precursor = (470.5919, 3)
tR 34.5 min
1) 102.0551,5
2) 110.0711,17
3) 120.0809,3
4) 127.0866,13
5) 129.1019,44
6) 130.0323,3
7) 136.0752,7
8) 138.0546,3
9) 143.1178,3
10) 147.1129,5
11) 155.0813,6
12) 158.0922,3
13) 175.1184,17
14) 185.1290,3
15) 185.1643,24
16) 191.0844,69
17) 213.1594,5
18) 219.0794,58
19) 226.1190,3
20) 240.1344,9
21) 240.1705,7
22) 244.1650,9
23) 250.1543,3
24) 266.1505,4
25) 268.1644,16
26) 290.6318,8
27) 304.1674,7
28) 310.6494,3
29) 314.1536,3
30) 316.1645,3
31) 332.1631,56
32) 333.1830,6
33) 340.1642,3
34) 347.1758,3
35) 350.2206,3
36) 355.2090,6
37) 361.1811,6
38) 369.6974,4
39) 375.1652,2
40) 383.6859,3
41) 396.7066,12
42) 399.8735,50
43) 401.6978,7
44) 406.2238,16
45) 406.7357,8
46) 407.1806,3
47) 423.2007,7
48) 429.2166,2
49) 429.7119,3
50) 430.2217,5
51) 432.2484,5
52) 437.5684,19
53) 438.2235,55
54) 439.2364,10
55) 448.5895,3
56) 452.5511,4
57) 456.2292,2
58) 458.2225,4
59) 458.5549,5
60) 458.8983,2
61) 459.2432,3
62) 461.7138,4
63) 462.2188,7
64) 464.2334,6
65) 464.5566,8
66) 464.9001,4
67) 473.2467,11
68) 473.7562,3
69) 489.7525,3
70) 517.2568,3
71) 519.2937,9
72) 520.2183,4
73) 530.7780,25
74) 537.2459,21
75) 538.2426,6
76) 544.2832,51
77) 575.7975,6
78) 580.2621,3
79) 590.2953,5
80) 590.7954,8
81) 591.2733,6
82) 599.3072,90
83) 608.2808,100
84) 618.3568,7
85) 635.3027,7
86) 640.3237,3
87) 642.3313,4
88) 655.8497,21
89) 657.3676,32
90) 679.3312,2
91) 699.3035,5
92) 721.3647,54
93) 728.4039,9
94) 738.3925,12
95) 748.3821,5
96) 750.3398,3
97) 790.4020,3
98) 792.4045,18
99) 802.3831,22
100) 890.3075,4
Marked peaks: 175.1184 is y1 | 333.1830 is y3 | 432.2484 is y4 | 519.2937 is y5 | 618.3568 is y6 | 790.4020 is y8 | 473.7562 is y9(2+) | 530.7780 is y10(2+) | 599.3072 is y11(2+) | 399.8735 is y11(3+) | 655.8497 is y12(2+) | 437.5684 is y12(3+) | 213.1594 is b2 | 350.2206 is b3 | 792.4045 is b7 | 396.7066 is b7(2+) | 489.7525 is b9(2+) | 158.0922 is y1-NH3 | 316.1645 is y3-NH3 | 590.2953 is y11-H2O(2+) | 590.7954 is y11-NH3(2+) | 185.1643 is a2 | 110.0711 is imm(H)
Suggested sequence: VLHNRGDVSVASR
Certainty: 0.99
Alternative assignments: -
Modified residues: none; Calculated mass: 1408.7535 Da; Precursor error: +0.3 ppm; Intensity explained: 28%; Residues the ladder does not order: G6-D7, A11-S12
Likely co-fragmented peptide: M(ox)AIANTM(ox)R (2+, m/z 470.22): 219.0794 is b2 | 332.1631 is b3 | 423.2007 is y3 | 537.2459 is y4 | 608.2808 is y5 | 721.3647 is y6

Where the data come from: The protein sample was treated with trypsin for digestion. Tandem mass spectra were obtained on Orbitrap Exploris 480 by means of HCD fragmentation.